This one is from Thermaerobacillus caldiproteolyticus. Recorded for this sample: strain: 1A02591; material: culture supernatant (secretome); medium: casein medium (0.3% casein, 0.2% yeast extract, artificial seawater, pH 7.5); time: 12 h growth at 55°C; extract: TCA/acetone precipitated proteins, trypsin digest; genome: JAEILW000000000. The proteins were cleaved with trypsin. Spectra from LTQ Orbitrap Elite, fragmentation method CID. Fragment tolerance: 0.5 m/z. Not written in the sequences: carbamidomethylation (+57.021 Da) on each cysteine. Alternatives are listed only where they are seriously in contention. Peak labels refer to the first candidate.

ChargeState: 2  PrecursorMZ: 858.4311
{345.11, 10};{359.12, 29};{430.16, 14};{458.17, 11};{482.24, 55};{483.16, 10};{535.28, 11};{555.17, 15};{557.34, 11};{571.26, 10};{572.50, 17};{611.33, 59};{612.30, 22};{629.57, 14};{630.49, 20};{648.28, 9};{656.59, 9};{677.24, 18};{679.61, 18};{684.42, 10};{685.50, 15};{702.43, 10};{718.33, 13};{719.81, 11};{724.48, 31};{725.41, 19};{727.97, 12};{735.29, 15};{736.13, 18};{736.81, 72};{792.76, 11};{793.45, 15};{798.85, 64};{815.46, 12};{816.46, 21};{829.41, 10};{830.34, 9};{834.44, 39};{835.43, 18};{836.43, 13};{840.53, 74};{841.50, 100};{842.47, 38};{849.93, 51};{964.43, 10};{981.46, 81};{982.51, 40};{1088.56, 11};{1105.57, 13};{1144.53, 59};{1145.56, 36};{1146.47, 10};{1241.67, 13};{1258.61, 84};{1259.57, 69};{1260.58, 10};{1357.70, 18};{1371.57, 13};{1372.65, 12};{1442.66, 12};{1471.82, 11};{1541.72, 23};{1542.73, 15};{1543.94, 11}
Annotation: y3+ = 345.11; y4+ = 482.24; y5+ = 611.33; y6+ = 724.48; y8+ = 981.46; y9+ = 1144.53; y10+ = 1258.61; y11+ = 1357.70; y11++ = 679.61; y12+ = 1471.82; y12++ = 736.81; b3+ = 359.12; b4+ = 458.17; b6+ = 735.29; b9+ = 1105.57; b11+ = 1371.57; b12+ = 1442.66; b13+ = 1541.72; b5-NH3+ = 555.17; b6-NH3+ = 718.33; b9-NH3+ = 1088.56; a4+ = 430.16; y8-NH3+ or a8+ = 964.43; y4+ isotope = 483.16; y5+ isotope = 612.30; y6+ isotope = 725.41; y8+ isotope = 982.51; y9+ isotope = 1145.56; y10+ isotope = 1259.57; b11+ isotope = 1372.65; b13+ isotope = 1542.73
Possible sequences:
1. MLNVNYEQIEHAVR, 99%
Elemental formula: C74H118N22O23S; Precursor mass error: +0.9 ppm; Intensity explained: 56%; Cleavages seen: 11 of 13; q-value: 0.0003; Protein: GTP cyclohydrolase 1 (folE, A0A7V9Z6M0); Protein positions: 1-14; Taxon: Thermaerobacillus caldiproteolyticus; Precursor neutral mass: 1714.848 Da; Residues the ladder does not order: M1-L2, E7-Q8